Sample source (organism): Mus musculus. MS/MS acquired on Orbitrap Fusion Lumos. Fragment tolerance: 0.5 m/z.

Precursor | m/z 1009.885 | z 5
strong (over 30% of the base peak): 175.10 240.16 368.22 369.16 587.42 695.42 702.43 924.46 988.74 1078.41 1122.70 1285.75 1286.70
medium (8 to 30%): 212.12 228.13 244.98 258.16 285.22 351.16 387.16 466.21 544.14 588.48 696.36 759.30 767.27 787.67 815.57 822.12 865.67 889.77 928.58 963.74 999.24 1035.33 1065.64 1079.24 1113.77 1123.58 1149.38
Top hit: RKT[Phospho]PPVSPDSEDIASSLDEQQQEMAASAAFIDQHYGHLIDTVLVR [80%]; alternatively RKTPPVS[Phospho]PDSEDIASSLDEQQQEMAASAAFIDQHYGHLIDTVLVR [15%]
The doubt is over which residue is modified.
Precursor neutral mass: 5044.389 Da
Interpreted peaks (first sequence):
- y1, 175.10
- b2, 285.22
- b3-H3PO4, 368.22
- y3, 387.16
- b3, 466.21
- y5, 587.42
- y5 isotope, 588.48
- b12++, 695.42
- y6, 702.43
- b6, 759.30
- b14++, 787.67
- y7, 815.57
- y8, 928.58
- y16++, 963.74
- b18++, 988.74
- y17++, 999.24
- y9, 1065.64
- y19++, 1078.41
- y20++, 1113.77
- y10, 1122.70
- y10 isotope, 1123.58
- y21++, 1149.38
- y11, 1285.75
- y11 isotope, 1286.70